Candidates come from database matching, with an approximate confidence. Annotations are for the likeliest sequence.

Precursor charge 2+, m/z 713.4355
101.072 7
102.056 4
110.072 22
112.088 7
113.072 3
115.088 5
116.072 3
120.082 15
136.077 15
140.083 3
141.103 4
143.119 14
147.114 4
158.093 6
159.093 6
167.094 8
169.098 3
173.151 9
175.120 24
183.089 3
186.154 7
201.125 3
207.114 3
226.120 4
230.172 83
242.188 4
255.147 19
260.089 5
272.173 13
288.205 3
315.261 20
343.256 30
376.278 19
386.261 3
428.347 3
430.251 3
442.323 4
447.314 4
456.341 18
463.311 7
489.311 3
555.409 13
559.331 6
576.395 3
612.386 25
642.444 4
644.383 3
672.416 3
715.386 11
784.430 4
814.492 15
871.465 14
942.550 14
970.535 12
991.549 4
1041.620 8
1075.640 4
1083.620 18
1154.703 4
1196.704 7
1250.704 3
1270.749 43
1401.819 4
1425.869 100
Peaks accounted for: 175.120 = y1 +R; 272.173 = y2 +P; 612.386 = y5 +QVL; 784.430 = y7 +GD; 871.465 = y8 +S; 970.535 = y9 +V; 1083.620 = y10 +L; 343.256 = b1 +(tmt)-L; 456.341 = b2 +L; 555.409 = b3 +V; 642.444 = b4 +S; 814.492 = b6 +GD; 942.550 = b7 +Q; 1041.620 = b8 +V; 1154.703 = b9 +L; 158.093 = y1-NH3; 255.147 = y2-NH3; 315.261 = a1; 428.347 = a2; 1425.869 = precursor; 260.089 = int SGD; 101.072 = immonium Q; 112.088 = immonium R-NH3; 230.172 = cleaved tag
Suggested sequence: (tmt)-LLVSGDQVLPR (confident)
PTMs: a TMT 6/10/11-plex tag on the N-terminus
Error: +0.7 ppm
Explained intensity: 62%
Bonds covered: 9 of 10
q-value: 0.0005
Source protein: MBL fold metallo-hydrolase (H16_B1182, Q0K201)
Location: 222-232
Precursor neutral mass: 1424.856 Da

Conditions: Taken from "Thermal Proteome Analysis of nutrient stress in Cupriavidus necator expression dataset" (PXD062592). The biological material was derived from Cupriavidus necator H16. The sample: strain: H16; material: cells. Enzymatic digestion was performed using trypsin. The mass spectrometer was Q Exactive. Fragments with a clear isotope pattern were recalculated as singly charged ions.